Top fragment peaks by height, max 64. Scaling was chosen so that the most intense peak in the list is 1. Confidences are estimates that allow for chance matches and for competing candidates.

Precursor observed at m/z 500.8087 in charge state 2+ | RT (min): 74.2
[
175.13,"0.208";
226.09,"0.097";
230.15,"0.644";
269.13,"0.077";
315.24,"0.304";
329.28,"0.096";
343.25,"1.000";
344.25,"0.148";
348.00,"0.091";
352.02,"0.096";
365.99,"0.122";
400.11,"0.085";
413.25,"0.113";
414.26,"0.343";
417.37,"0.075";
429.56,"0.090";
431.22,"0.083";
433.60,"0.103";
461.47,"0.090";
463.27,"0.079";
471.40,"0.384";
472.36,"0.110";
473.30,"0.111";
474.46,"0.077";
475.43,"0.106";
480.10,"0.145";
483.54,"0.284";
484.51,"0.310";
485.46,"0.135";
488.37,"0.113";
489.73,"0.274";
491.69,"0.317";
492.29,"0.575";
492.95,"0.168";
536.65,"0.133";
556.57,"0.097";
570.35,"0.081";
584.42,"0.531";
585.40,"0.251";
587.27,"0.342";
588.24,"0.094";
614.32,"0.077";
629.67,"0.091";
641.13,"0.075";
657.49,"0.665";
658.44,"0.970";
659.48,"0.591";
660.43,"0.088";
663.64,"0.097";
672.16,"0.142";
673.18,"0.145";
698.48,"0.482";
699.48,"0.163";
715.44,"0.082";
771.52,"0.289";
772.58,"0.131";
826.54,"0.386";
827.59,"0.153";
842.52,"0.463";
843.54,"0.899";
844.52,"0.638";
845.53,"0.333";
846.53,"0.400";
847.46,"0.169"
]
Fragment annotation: [(175.13, "y1+ +R"), (417.37, "y3+ +NQ"), (587.27, "y5+ +GL"), (658.44, "y6+ +A"), (343.25, "b1+ +[TMT6plex]-L"), (414.26, "b2+ +A"), (471.40, "b3+ +G"), (584.42, "b4+ +L"), (698.48, "b5+ +N"), (826.54, "b6+ +Q"), (570.35, "y5-NH3+"), (315.24, "a1+"), (491.69, "p-H2O++"), (472.36, "b3+ iso1"), (585.40, "b4+ iso1"), (588.24, "y5+ iso1"), (699.48, "b5+ iso1"), (827.59, "b6+ iso1")]
Best match: [TMT6plex]-LAGLNQR
Estimated confidence: 0.95
Modified residues: a TMT 6/10/11-plex tag on the N-terminus
Monoisotopic mass: 999.6028 Da
Mass error: +0.0 ppm
From protein: Utrophin (UTRN, P46939)
Species: Homo sapiens
Residues whose order the peaks leave open: none

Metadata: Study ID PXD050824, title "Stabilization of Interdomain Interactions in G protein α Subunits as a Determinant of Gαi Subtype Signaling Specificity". The sample originates from Homo sapiens. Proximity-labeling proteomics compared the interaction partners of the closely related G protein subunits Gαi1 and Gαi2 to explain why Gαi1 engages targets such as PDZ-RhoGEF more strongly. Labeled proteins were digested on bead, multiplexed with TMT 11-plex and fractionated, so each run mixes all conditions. Digested with trypsin. Fragmentation by CID; spectra measured on Orbitrap Fusion. MS2 resolution: low (0.5 m/z tolerance).